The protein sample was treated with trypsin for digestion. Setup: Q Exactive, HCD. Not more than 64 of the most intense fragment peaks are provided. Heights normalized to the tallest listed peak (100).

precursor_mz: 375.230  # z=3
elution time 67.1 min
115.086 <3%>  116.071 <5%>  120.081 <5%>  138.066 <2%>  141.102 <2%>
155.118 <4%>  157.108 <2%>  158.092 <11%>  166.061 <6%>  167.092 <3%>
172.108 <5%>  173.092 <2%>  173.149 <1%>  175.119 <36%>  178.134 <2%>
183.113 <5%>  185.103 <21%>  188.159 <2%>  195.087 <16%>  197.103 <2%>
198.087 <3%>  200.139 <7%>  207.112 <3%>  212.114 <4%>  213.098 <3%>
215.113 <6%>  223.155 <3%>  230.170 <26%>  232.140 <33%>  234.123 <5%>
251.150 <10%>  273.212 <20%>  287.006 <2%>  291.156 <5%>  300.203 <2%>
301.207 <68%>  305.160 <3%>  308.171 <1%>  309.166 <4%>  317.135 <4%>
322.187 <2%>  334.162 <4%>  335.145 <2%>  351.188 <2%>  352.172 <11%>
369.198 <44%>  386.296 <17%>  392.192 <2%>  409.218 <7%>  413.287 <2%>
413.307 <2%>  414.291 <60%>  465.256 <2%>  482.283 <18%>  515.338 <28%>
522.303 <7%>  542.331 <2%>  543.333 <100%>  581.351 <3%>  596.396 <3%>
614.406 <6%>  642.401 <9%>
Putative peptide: (tmt)-ALEVIHGR
Match probability: 0.99
Modified residues: a TMT 6/10/11-plex tag on the N-terminus | Chemical formula: C47[13C]4H87N14[15N]O13 | Monoisotopic mass: 1122.6712 Da | Share of listed intensity explained: 82% | Bonds covered: 7 of 7 | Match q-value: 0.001
Labelled peaks: 543.333 is b3; 301.207 is b1; 414.291 is b2; 369.198 is y3; 175.119 is y1; 232.140 is y2; 515.338 is a3; 230.170 is whole tag; 185.103 is y3²⁺; 273.212 is a1; 482.283 is y4; 386.296 is a2; 195.087 is internal-HG; 352.172 is y3-NH3; 158.092 is y1-NH3; 251.150 is internal-IH; 642.401 is b4; 215.113 is y2-NH3; 614.406 is a4; 223.155 is internal-IH-CO; 581.351 is y5; 167.092 is internal-HG-CO; 465.256 is y4-NH3; 157.108 is y1-H2O; 351.188 is y3-H2O; 308.171 is internal-IHG